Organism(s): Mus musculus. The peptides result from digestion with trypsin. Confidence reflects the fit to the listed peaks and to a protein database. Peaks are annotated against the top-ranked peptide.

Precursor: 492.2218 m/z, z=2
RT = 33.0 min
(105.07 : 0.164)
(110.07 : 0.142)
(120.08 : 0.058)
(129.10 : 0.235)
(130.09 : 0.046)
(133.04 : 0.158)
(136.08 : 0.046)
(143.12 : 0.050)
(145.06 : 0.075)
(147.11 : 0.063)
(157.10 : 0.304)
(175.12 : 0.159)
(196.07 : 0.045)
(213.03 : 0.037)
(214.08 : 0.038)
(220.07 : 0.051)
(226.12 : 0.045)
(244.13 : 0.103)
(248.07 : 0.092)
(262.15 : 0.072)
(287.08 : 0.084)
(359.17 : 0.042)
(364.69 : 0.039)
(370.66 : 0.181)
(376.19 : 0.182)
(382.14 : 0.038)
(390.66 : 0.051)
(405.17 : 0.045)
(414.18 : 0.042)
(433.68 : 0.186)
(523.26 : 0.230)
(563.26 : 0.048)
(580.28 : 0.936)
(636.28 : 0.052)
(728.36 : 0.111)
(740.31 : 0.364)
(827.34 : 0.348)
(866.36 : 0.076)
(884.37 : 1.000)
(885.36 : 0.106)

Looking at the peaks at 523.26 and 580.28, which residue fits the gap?
The gap comes to 57.02. The residue that fits is glycine (G), residue mass 57.02.

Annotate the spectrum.
175.12 y1 | 262.15 y2 | 376.19 y3 | 523.26 y4 | 580.28 y5 | 740.31 y6 | 370.66 y6^2+ | 827.34 y7 | 414.18 y7^2+ | 884.37 y8 | 157.10 b2 | 244.13 b3 | 359.17 y3-NH3 | 563.26 y5-NH3 | 405.17 y7-H2O^2+ | 866.36 y8-H2O | 433.68 y8-H2O^2+ | 226.12 b3-H2O | 129.10 a2 | 145.06 int. GS | 220.07 int. SC(cam)-CO | 248.07 int. SC(cam) | 120.08 F immonium | 133.04 C(cam) immonium

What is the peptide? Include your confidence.
VGSC(cam)GFNSR
Assignment confidence: 99%

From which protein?
Long-chain fatty acid transport protein 1 (Slc27a1, Q60714), residues 403 to 411.

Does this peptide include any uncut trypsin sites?
No site was missed.

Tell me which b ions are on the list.
b2 and b3.

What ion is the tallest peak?
m/z 884.37 is y8: the last 8 residues (GSCGFNSR), charge 1+.